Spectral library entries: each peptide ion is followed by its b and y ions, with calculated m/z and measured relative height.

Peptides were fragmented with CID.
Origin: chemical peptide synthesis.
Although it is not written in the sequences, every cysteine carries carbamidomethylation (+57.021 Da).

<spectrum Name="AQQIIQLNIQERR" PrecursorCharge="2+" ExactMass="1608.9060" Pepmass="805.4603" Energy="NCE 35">
<mz_values>328.162 331.220 408.228 441.246 460.263 464.770 528.799 554.330 585.341 588.321 641.883 682.388 701.405 705.912 718.404 769.942 795.472 815.448 909.515 928.532 1022.599 1056.591 1150.658 1169.675 1279.700 1282.759 1410.818 1435.802</mz_values>
<intensity_values>74 48 3 68 6 6 29 39 29 16 45 26 16 65 10 23 100 13 13 26 81 23 13 16 26 6 6 81</intensity_values>
<ann>"b(3)" "y(2)" "y(6)++" "b(4)" "y(3)" "y(7)++" "y(8)++" "b(5)" "y(9)++" "y(4)" "y(10)++" "b(6)" "y(5)" "y(11)++" "b(12)++" "y(12)++" "b(7)" "y(6)" "b(8)" "y(7)" "b(9)" "y(8)" "b(10)" "y(9)" "b(11)" "y(10)" "y(11)" "b(12)"</ann>
</spectrum>

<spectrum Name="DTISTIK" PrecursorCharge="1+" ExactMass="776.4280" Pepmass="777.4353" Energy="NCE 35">
<mz_values>260.197 330.166 361.245 417.198 448.277 518.246 561.361 631.330 662.408</mz_values>
<intensity_values>12 26 23 12 52 13 20 10 100</intensity_values>
<ann>"y(2)" "b(3)" "y(3)" "b(4)" "y(4)" "b(5)" "y(5)" "b(6)" "y(6)"</ann>
</spectrum>

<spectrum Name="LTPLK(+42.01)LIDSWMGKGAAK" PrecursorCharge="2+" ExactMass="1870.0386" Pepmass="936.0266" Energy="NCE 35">
<mz_values>312.192 346.208 425.276 468.792 512.308 525.755 531.325 595.381 662.365 670.868 699.378 708.465 723.892 763.426 780.434 791.937 821.549 827.455 828.961 848.445 862.974 879.485 1023.608 1050.504 1163.588 1209.688 1276.672 1340.728 1446.777 1525.845 1582.866 1653.903 1656.914 1724.940</mz_values>
<intensity_values>1 5 2 1 2 2 5 8 6 3 4 8 12 2 2 4 11 1 100 10 4 9 3 24 17 2 20 2 4 2 1 3 2 3</intensity_values>
<ann>"b(3)" "y(4)" "b(4)" "b(8)++" "b(9)++" "y(10)++" "y(6)" "b(5)" "y(7)" "b(11)++" "b(12)++" "b(6)" "y(13)++" "b(13)++" "y(14)++" "b(14)++" "b(7)" "b(15)++" "y(15)++" "y(8)" "b(16)++" "y(16)++" "b(9)" "y(10)" "y(11)" "b(10)" "y(12)" "b(11)" "y(13)" "b(13)" "b(14)" "b(15)" "y(15)" "b(16)"</ann>
</spectrum>

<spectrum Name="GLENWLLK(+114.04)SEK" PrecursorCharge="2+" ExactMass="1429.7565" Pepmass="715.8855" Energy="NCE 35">
<mz_values>276.155 300.155 359.708 363.187 414.198 416.250 509.290 534.795 566.311 578.311 600.278 605.325 630.833 642.833 687.375 718.409 826.446 831.493 1017.573 1068.584 1131.616 1155.616 1260.658 1284.658</mz_values>
<intensity_values>5 7 1 92 14 2 3 3 21 3 32 94 43 7 52 3 23 100 40 69 34 9 6 12</intensity_values>
<ann>"y(2)" "b(3)" "y(5)++" "y(3)" "b(4)" "y(6)++" "y(7)++" "b(8)++" "y(8)++" "b(9)++" "b(5)" "y(4)" "y(9)++" "b(10)++" "y(10)++" "y(5)" "b(7)" "y(6)" "y(7)" "b(8)" "y(8)" "b(9)" "y(9)" "b(10)"</ann>
</spectrum>

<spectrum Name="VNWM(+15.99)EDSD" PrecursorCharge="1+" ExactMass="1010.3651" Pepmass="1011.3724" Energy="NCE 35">
<mz_values>400.198 547.233 612.182 676.276 791.303 798.261 878.335 912.304</mz_values>
<intensity_values>5 29 26 33 70 80 100 8</intensity_values>
<ann>"b(3)" "b(4)" "y(5)" "b(5)" "b(6)" "y(6)" "b(7)" "y(7)"</ann>
</spectrum>

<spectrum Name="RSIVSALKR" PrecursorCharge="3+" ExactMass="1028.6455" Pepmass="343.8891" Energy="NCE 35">
<mz_values>175.119 208.653 244.140 272.166 287.687 303.214 357.224 416.298 428.274 437.279 456.293 487.335 543.325 574.367 614.362</mz_values>
<intensity_values>4 3 5 2 9 7 15 100 1 2 9 7 3 11 3</intensity_values>
<ann>"y(1)" "y(3)++" "b(2)" "b(5)++" "y(5)++" "y(2)" "b(3)" "y(3)" "b(8)++" "y(8)++" "b(4)" "y(4)" "b(5)" "y(5)" "b(6)"</ann>
</spectrum>

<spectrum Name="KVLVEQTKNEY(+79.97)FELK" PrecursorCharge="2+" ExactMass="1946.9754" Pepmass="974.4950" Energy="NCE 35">
<mz_values>341.255 389.239 399.740 440.323 463.787 520.809 536.308 569.366 585.330 626.286 690.316 697.424 706.845 779.338 780.379 798.472 804.371 844.900 860.913 901.442 908.380 910.448 926.567 1022.423 1040.610 1150.518 1169.652 1251.566 1379.624 1412.682 1508.667 1559.750 1607.735 1688.793 1720.819 1801.877</mz_values>
<intensity_values>5 7 1 13 2 1 10 10 8 1 4 20 15 15 15 17 17 45 75 84 20 100 55 41 13 21 19 29 5 20 10 10 13 26 1 9</intensity_values>
<ann>"b(3)" "y(3)" "b(7)++" "b(4)" "b(8)++" "b(9)++" "y(4)" "b(5)" "b(10)++" "y(9)++" "y(10)++" "b(6)" "b(11)++" "y(5)" "b(12)++" "b(7)" "y(12)++" "b(13)++" "y(13)++" "b(14)++" "y(6)" "y(14)++" "b(8)" "y(7)" "b(9)" "y(8)" "b(10)" "y(9)" "y(10)" "b(11)" "y(11)" "b(12)" "y(12)" "b(13)" "y(13)" "b(14)"</ann>
</spectrum>

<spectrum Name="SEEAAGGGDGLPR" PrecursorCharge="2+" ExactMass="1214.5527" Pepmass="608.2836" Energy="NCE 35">
<mz_values>175.119 217.082 272.172 346.124 385.256 400.206 417.162 442.277 488.199 500.246 545.220 557.304 564.768 614.326 659.263 671.347 728.369 774.290 799.406 831.312 870.443 944.396 999.485 1041.448</mz_values>
<intensity_values>1 10 53 10 6 3 15 16 32 21 11 7 1 8 3 28 100 9 40 4 21 52 10 1</intensity_values>
<ann>"y(1)" "b(2)" "y(2)" "b(3)" "y(3)" "y(9)++" "b(4)" "y(4)" "b(5)" "y(11)++" "b(6)" "y(5)" "y(12)++" "y(6)" "b(8)" "y(7)" "y(8)" "b(9)" "y(9)" "b(10)" "y(10)" "b(11)" "y(11)" "b(12)"</ann>
</spectrum>

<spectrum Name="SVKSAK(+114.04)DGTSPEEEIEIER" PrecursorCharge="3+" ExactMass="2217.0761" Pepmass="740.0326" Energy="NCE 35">
<mz_values>304.162 315.203 330.190 358.208 394.711 402.235 415.722 417.246 473.272 494.757 523.754 538.273 546.288 572.280 586.799 615.796 651.320 659.372 666.320 694.831 715.410 752.344 780.363 788.415 830.437 836.905 873.413 887.458 901.426 908.932 917.457 952.448 957.968 988.506 1016.495 1022.490 1046.500 1066.029 1075.538 1143.553 1172.591 1230.585 1301.633 1331.633</mz_values>
<intensity_values>6 3 1 5 1 4 2 16 8 3 3 12 29 100 3 40 9 29 10 12 27 3 15 19 13 19 6 4 13 5 22 12 12 16 16 12 8 4 37 46 1 10 2 1</intensity_values>
<ann>"y(2)" "b(3)" "y(5)++" "b(6)++" "y(6)++" "b(4)" "b(7)++" "y(3)" "b(5)" "b(9)++" "y(8)++" "b(10)++" "y(4)" "y(9)++" "b(11)++" "y(10)++" "b(12)++" "y(5)" "y(11)++" "y(12)++" "b(6)" "y(13)++" "b(14)++" "y(6)" "b(7)" "b(15)++" "y(14)++" "b(8)" "b(16)++" "y(15)++" "y(7)" "y(16)++" "b(17)++" "b(9)" "y(17)++" "b(18)++" "y(8)" "y(18)++" "b(10)" "y(9)" "b(11)" "y(10)" "b(12)" "y(11)"</ann>
</spectrum>